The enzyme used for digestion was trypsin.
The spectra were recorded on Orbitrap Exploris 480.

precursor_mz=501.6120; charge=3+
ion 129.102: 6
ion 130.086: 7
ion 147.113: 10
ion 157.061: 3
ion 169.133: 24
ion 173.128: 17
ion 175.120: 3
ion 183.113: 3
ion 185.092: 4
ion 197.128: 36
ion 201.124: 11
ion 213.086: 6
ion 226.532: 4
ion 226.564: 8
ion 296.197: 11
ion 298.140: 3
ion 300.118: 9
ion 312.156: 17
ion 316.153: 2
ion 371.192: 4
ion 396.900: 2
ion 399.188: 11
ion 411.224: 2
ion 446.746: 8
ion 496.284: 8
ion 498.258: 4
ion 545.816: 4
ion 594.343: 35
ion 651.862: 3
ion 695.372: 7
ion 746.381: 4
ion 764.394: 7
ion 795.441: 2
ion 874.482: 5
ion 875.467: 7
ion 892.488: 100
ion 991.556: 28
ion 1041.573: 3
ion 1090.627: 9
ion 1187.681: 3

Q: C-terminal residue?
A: Lysine, symbol K.

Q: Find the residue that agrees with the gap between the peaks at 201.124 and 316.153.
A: The residue mass of aspartate (D) is 115.027, which matches the gap of 115.029.

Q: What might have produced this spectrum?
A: ISDPVVPYRETVK [secure]

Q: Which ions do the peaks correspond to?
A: 129.102 -> y1-H2O, 130.086 -> y1-NH3, 147.113 -> y1, 169.133 -> int(PV-CO), 173.128 -> a2, 183.113 -> b2-H2O, 185.092 -> int(DP-CO), 197.128 -> int(PV), 201.124 -> b2, 213.086 -> int(DP), 296.197 -> int(PVV), 298.140 -> b3-H2O, 300.118 -> int(SDP), 312.156 -> int(DPV), 316.153 -> b3, 399.188 -> int(SDPV), 411.224 -> int(DPVV), 446.746 -> y7++, 496.284 -> y8++, 545.816 -> y9++, 594.343 -> y10++, 651.862 -> y11++, 695.372 -> y12++, 746.381 -> int(PYRETV), 795.441 -> y6, 874.482 -> y7-H2O, 875.467 -> y7-NH3, 892.488 -> y7, 991.556 -> y8, 1090.627 -> y9, 1187.681 -> y10

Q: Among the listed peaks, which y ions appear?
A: y1, y6, y7, y8, y9, y10, y11 and y12.

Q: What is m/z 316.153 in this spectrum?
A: Ion b3 is the peak at m/z 316.153: the first 3 residues (ISD), charge 1+.

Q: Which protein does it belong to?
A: Elongation factor 2 (FOMPIDRAFT_1023239, S8E972, Fomitopsis schrenkii), residues 556 to 568.